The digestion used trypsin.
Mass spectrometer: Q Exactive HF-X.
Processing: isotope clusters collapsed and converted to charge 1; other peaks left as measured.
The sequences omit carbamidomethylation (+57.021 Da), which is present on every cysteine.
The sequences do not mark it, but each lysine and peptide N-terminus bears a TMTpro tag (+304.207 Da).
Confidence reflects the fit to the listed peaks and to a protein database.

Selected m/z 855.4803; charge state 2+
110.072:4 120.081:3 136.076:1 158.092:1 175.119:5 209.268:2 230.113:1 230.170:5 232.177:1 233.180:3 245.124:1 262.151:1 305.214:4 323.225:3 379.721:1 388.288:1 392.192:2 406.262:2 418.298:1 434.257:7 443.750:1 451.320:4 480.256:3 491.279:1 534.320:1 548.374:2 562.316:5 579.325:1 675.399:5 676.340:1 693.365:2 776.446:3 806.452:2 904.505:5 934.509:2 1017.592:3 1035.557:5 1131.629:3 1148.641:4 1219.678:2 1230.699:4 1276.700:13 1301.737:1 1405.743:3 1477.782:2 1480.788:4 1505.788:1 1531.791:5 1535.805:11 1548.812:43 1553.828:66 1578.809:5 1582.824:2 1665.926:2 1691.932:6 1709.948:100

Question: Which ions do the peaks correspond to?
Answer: parent (1709.948); y12 (1276.700); b1 (434.257); y1 (175.119); b4 (675.399); b3 (562.316); b6 (904.505); y9 (1035.557); intact tag (305.214); y10 (1148.641); b9 (1230.699); b5 (776.446); b7 (1017.592); b8 (1131.629); imm. F (120.081); y4 (480.256); y8 (934.509); y7 (806.452); a1 (406.262); y11 (1219.678); y6 (693.365); y3-NH3 (392.192); y2-NH3 (245.124); b2 (491.279); y2 (262.151); y5 (579.325); a3 (534.320); b10 (1301.737); y6-NH3 (676.340); y1-NH3 (158.092)

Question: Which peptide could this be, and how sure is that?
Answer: EGALTQLNVAFSR
Match probability: 99%
Alternatives: none in contention

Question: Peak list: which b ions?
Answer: b1, b2, b3, b4, b5, b6, b7, b8, b9 and b10.

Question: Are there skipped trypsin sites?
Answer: Missed cleavages: none.